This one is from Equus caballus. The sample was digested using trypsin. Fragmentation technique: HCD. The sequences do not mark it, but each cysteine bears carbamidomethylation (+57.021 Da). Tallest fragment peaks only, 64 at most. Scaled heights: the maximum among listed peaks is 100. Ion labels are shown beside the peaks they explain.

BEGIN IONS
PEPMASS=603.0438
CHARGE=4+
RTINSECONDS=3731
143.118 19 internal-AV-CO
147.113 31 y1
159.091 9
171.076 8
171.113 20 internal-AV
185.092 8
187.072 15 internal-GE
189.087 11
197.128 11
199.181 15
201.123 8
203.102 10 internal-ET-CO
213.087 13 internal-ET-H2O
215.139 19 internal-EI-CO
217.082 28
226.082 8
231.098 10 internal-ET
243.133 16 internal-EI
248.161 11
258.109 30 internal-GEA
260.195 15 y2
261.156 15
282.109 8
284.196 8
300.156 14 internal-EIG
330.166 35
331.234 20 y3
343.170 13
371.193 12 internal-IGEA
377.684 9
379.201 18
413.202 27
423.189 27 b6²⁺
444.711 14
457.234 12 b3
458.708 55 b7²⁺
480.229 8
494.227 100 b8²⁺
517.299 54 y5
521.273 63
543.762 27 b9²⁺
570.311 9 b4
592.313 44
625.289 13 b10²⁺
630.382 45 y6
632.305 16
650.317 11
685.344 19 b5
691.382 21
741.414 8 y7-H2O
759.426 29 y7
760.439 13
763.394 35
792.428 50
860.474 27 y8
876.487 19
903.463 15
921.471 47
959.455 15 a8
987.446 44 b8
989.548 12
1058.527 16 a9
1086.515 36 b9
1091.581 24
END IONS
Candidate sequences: {"YRHIDCAAVYGNETEIGEALK": 0.99}
Chemical formula: C104H161N29O35S
Precursor mass error: +1.3 ppm
Neutral mass: 2408.146 Da
Order not shown by the fragments: Y1-H3, G11-E13, G17-E18